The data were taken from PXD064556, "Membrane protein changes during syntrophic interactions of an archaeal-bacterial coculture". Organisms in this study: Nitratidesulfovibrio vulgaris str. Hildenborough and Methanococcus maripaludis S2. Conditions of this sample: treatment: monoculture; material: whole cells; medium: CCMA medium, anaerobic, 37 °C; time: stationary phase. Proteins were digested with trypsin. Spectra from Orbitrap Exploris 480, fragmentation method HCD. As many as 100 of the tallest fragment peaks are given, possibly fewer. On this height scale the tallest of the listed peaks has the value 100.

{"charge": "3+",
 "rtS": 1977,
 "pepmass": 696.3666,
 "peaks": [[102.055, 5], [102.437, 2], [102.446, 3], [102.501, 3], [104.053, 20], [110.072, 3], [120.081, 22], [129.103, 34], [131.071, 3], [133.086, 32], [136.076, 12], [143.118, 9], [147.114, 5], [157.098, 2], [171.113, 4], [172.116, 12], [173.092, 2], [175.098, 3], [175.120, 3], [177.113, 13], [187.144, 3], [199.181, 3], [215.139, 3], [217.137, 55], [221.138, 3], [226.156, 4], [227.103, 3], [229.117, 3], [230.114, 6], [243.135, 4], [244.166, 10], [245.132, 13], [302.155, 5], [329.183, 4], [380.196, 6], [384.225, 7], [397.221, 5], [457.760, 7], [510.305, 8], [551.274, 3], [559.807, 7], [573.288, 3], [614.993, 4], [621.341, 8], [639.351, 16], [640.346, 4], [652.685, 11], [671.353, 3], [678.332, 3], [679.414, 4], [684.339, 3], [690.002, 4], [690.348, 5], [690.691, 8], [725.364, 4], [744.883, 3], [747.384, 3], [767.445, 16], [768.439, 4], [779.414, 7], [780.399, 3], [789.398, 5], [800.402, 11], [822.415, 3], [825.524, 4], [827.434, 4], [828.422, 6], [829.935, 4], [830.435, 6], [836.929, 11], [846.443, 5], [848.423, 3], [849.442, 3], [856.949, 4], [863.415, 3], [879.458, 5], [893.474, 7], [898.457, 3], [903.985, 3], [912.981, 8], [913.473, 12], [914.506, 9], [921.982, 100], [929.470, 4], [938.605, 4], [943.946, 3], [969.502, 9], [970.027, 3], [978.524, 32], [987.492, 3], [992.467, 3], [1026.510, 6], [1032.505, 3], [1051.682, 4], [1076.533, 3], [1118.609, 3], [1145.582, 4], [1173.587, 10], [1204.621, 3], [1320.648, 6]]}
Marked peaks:
y1	147.114
y2	244.166
y3	397.221
y4	510.305
y5	639.351
y6	767.445
y6++	384.225
y7	914.506
y7++	457.760
y9	1118.609
y9++	559.807
y13++	779.414
y14++	836.929
y15++	893.474
y16++	921.982
y16+++	614.993
y17++	978.524
y17+++	652.685
b2	245.132
b3	302.155
b10	1026.510
b11	1173.587
b12	1320.648
b14++	789.398
y1-H2O	129.103
y2-H2O	226.156
y3-NH3	380.196
y5-H2O	621.341
y14-NH3++	828.422
y16-H2O++	912.981
b14-H2O++	780.399
a2	217.137
a11	1145.582
precursor-NH3+++	690.691
internal-LG-CO	143.118
internal-LG	171.113
internal-EL-CO	215.139
internal-PE	227.103
internal-ID	229.117
internal-EL	243.135
E immonium	102.055
M immonium	104.053
H immonium	110.072
F immonium	120.081
Best hit: MLGIDRGPEGFFKELH(+15.99)PK
Confidence: 0.75
Observed mass: 2086.078 Da